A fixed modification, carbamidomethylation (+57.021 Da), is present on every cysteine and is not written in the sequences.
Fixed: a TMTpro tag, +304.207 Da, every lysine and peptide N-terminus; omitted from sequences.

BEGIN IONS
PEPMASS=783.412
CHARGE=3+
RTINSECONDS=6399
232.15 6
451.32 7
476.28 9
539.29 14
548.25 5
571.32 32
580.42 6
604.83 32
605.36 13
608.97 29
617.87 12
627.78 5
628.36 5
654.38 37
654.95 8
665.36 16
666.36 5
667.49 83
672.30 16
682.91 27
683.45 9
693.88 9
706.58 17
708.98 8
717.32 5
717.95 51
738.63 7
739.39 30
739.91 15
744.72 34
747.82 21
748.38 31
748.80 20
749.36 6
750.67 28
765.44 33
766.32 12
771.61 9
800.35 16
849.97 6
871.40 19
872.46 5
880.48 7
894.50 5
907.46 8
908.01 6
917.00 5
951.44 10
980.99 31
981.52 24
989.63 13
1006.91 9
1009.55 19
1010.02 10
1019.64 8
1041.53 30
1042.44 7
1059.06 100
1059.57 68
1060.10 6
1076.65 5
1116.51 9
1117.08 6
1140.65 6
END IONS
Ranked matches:
1. AVGQGYASGLVGIAQDFGVNV + a sodium ion in place of a proton (+21.982 Da) (site open) (0.40)
2. something else (0.60)
Measured neutral mass: 2347.214 Da
Marked peaks: {"y2": 232.15, "y6": 672.30, "y7": 800.35, "y8": 871.40, "y10": 1041.53, "y11": 1140.65, "b5": 717.32, "b6": 880.48, "b7": 951.44, "b7^2+": 476.28, "b10^2+": 604.83, "b11^2+": 654.38, "b12^2+": 682.91, "b13^2+": 739.39, "b16^2+": 907.46, "b17^2+": 980.99, "b18^2+": 1009.55, "b19^2+": 1059.06, "b20^2+": 1116.51, "y8 isotope": 872.46, "y10 isotope": 1042.44}

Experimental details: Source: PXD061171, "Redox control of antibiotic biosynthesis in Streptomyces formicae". Sample origin: Streptomyces formicae. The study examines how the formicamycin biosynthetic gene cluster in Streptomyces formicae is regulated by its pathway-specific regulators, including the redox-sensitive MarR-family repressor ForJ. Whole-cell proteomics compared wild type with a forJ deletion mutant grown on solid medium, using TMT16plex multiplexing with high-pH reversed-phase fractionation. enzyme=trypsin. MS/MS on Orbitrap Eclipse, fragmentation by CID. Low-resolution MS/MS; allow 0.5 m/z on fragment masses.